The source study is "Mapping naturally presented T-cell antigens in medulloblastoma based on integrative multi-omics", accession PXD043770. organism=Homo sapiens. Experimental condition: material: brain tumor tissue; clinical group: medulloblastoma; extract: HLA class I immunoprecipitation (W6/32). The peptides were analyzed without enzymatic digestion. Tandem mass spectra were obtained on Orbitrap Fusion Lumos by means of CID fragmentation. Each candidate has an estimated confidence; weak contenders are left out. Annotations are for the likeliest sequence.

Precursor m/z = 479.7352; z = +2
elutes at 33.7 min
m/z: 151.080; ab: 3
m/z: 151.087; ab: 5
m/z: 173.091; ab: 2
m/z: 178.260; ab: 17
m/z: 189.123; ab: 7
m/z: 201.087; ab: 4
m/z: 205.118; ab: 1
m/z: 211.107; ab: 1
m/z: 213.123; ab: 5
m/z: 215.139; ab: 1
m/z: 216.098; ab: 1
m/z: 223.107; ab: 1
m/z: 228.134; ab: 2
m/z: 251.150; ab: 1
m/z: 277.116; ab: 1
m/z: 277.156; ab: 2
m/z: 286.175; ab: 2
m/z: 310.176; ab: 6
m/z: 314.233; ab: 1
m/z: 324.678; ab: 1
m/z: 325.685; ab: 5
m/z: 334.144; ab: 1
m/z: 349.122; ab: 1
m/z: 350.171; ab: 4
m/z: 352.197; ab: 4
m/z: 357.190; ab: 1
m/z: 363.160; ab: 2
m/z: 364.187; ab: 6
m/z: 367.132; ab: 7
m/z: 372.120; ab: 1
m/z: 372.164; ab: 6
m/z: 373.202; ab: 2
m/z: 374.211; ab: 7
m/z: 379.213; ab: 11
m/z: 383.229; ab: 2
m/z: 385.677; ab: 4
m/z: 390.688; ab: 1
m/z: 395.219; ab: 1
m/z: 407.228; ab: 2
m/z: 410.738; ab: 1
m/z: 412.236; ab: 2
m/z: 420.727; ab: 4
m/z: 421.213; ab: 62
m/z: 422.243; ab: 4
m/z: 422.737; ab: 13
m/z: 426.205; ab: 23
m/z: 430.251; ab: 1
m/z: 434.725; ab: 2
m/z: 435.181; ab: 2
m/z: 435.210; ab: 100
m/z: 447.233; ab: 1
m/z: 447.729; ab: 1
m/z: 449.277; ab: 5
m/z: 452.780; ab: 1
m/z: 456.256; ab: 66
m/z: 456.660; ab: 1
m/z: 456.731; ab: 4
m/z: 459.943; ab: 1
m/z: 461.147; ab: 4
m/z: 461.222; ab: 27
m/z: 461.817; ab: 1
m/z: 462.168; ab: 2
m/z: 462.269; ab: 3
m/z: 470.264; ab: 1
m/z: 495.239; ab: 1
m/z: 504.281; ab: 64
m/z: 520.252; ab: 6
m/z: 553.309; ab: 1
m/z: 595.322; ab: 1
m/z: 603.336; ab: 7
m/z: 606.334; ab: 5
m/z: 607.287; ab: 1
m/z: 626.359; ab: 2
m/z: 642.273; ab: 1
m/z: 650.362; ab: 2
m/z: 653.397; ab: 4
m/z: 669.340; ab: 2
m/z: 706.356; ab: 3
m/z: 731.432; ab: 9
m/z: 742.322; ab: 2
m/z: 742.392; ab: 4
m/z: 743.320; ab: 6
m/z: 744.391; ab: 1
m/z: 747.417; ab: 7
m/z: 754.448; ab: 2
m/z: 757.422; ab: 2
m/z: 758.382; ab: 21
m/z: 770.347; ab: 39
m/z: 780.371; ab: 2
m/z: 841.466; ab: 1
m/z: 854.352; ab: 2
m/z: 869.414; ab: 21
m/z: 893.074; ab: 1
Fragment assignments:
173.091  a2
189.123  y2
201.087  b2
350.171  internal SYV
385.677  b6^2
426.205  b7-18^2
435.210  b7^2
520.252  b4
595.322  y5
607.287  b5
758.382  y6
770.347  b6
869.414  b7
Top hit: AEYRSYVA
Probability correct: 99%
Next best: nothing close
Theoretical neutral mass: 957.4556 Da | Precursor error: +0.3 ppm | Bonds covered: 6 of 7 | Protein match: Plexin-B3 (PLXNB3, Q9ULL4) | Organism: Homo sapiens | Order not shown by the fragments: A1-E2
Apparently also in the isolation window: KQQAPPPPP/2 at m/z 480.27, with y2 213.123, y3 310.176, y4 407.228, b4 456.256, y5 504.281, b5 553.309, b6 650.362, b7 747.417